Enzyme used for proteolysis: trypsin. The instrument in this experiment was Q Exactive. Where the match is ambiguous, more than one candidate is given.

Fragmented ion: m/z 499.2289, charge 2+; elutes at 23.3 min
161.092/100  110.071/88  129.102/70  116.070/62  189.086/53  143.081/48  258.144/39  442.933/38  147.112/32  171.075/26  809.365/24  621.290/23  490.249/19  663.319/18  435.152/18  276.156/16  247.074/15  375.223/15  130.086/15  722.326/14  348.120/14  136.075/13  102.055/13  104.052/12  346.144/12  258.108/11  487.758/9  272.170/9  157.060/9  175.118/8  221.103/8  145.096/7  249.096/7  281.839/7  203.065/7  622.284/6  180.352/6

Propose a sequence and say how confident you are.
TSSTMDVEK
Estimated confidence: confident
Competing matches: none close

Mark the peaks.
161.092 (a(2)), 129.102 (y(1)-H2O), 189.086 (b(2)), 258.144 (y(2)-H2O), 147.112 (y(1)), 171.075 (b(2)-H2O), 809.365 (y(7)), 621.290 (y(5)), 490.249 (y(4)), 435.152 (int. STMD), 276.156 (y(2)), 247.074 (int. MD), 375.223 (y(3)), 130.086 (y(1)-NH3), 348.120 (int. TMD), 102.055 (E immonium), 104.052 (M immonium), 346.144 (int. MDV), 258.108 (b(3)-H2O)

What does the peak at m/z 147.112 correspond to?
Ion y(1) is the peak at m/z 147.112: the last residue (K), charge 1+.

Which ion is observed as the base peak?
The peak at m/z 161.092 is assigned to a(2), which represents the first 2 residues (TS), charge 1+, minus CO.

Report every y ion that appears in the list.
y1, y2, y3, y4, y5 and y7.

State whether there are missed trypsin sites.
There are none.